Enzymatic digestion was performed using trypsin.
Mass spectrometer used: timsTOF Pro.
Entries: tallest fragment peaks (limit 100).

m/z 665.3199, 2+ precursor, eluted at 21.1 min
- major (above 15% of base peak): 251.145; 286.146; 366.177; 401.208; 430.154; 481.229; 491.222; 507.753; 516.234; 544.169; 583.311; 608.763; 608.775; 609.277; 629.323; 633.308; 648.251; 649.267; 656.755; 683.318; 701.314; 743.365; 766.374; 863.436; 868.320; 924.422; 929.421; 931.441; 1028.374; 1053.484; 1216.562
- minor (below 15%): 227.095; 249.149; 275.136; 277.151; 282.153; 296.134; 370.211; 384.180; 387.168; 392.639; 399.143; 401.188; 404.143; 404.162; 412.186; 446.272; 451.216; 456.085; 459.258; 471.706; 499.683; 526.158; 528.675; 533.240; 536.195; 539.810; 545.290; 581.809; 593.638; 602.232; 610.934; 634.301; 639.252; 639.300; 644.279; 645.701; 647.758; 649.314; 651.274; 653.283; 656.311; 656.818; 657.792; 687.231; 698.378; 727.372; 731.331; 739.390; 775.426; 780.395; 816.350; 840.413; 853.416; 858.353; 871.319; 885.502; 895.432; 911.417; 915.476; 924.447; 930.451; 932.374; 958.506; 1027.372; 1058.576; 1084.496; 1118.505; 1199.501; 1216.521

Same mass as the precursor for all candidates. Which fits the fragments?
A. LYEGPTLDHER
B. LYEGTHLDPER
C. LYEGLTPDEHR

Option B. Matched b and y ions stand at 5 for A, 10 for B and 5 for C.

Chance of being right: 0.99
Identified fragments: 401.208 (y(3)), 516.234 (y(4)), 629.323 (y(5)), 766.374 (y(6)), 924.447 (y(8)), 1053.484 (y(9)), 608.775 (y(10)^2), 277.151 (b(2)), 701.314 (b(6)), 929.421 (b(8)), 286.146 (y(2)-H2O), 384.180 (y(3)-NH3), 1199.501 (y(10)-NH3), 911.417 (b(8)-H2O), 656.311 (p-H2O^2), 656.818 (p-H2O^2 M+1)